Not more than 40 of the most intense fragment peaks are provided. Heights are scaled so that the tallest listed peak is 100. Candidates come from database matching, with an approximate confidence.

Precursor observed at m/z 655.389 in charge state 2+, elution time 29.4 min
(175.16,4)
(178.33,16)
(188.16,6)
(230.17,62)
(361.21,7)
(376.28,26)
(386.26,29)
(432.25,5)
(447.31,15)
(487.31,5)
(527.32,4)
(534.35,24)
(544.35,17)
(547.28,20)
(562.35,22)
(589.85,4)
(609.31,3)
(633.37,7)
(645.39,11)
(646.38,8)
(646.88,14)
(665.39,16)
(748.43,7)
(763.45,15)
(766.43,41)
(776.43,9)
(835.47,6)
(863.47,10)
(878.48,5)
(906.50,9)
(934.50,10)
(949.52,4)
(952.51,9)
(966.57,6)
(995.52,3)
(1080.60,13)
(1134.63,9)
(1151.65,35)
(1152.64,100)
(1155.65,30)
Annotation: y1 (376.28), y2 (447.31), y3 (534.35), y4 (665.39), y5 (766.43), y6^2+ (562.35), b2 (544.35), b3 (645.39), b4 (776.43), b5 (863.47), b6 (934.50), y5-H2O (748.43), b2-NH3 (527.32), a5 (835.47), precursor-H2O^2+ (646.38), precursor-NH3^2+ (646.88), whole tag (230.17)
Sequence: WK(+229.16)TMSAK(+229.16) (near certain, 99%)
Bond coverage: 6 of 6 | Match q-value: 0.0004 | Neutral mass: 1308.763 Da

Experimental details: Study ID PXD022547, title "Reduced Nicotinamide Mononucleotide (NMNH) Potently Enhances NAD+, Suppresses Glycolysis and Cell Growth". Origin (species): Homo sapiens. Conditions of this sample: material: cultured cells. Cleavage enzyme: trypsin. Mass spectrometer Orbitrap Fusion Lumos, fragmentation HCD.